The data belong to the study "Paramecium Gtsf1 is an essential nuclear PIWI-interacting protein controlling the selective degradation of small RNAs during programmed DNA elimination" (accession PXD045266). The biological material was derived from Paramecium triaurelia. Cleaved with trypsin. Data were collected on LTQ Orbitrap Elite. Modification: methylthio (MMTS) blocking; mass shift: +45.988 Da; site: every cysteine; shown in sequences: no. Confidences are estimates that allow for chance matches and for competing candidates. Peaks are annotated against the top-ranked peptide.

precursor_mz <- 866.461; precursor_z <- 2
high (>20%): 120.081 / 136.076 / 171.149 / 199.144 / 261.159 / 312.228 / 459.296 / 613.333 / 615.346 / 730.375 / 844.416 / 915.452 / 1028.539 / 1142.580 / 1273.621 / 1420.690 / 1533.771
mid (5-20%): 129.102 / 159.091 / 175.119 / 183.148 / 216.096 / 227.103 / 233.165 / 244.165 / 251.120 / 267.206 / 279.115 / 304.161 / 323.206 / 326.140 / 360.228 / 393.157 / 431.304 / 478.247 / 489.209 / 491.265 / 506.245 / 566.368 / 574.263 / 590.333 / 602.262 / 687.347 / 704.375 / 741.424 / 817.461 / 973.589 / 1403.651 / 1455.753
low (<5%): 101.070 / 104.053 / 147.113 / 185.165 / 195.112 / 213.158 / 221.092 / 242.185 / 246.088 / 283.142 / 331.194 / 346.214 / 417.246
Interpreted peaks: 175.119 = y1 +R, 304.161 = y2 +E, 417.246 = y3 +I, 615.346 = y5 +PT, 730.375 = y6 +D, 844.416 = y7 +N, 915.452 = y8 +A, 1028.539 = y9 +L, 1142.580 = y10 +N, 1273.621 = y11 +M, 1420.690 = y12 +F, 1533.771 = y13 +L, 199.144 = b2 +VV, 312.228 = b3 +L, 459.296 = b4 +F, 590.333 = b5 +M, 704.375 = b6 +N, 817.461 = b7 +L, 1403.651 = y12-NH3, 687.347 = b6-NH3, 171.149 = a2, 431.304 = a4, 185.165 = int(VL-CO), 213.158 = int(VL), 233.165 = int(LF-CO), 251.120 = int(FM-CO), 261.159 = int(LF), 279.115 = int(FM), 360.228 = int(VLF), 393.157 = int(FMN), 491.265 = int(VLFM), 506.245 = int(LFMN), 104.053 = immonium M, 120.081 = immonium F
Suggested sequence: VVLFMNLANDPTIER 99%
Elemental formula: C77H126N20O23S | Explained intensity: 80% | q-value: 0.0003